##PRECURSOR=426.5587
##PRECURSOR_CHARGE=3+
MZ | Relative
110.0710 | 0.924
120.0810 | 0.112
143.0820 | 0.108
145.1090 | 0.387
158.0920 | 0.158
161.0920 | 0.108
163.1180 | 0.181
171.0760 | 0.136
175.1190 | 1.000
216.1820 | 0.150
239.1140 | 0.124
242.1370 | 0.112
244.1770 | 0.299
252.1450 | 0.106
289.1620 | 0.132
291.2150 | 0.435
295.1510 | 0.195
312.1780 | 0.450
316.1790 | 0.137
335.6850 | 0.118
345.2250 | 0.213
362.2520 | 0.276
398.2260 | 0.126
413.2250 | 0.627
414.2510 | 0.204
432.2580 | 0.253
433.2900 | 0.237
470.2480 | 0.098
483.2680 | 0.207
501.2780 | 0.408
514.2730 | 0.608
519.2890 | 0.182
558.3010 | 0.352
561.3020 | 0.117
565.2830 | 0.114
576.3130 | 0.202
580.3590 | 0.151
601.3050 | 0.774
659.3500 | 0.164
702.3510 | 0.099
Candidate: [iTRAQ4plex]-VTSSGTSTTHR
Probability correct: 0.99
Precursor error: +3.9 ppm; Backbone bonds with an ion: 10 of 10; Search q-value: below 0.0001; Stretches of unproven order: none
Peak assignments: {"110.0710": "immonium H", "145.1090": "tag ion", "158.0920": "y1-17", "175.1190": "y1", "216.1820": "a1", "239.1140": "internal TH", "244.1770": "b1", "295.1510": "y2-17", "312.1780": "y2", "345.2250": "b2", "413.2250": "y3", "414.2510": "b3-18", "432.2580": "b3", "501.2780": "b4-18", "514.2730": "y4", "519.2890": "b4", "558.3010": "b5-18", "576.3130": "b5", "601.3050": "y5", "659.3500": "b6-18", "702.3510": "y6"}

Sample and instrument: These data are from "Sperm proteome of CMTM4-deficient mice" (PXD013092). The sample originates from Mus musculus. Sample conditions: material: sperm; itraq mix: Cmtm4 knockout and wild type. The protease used was trypsin. Data acquired on Q Exactive.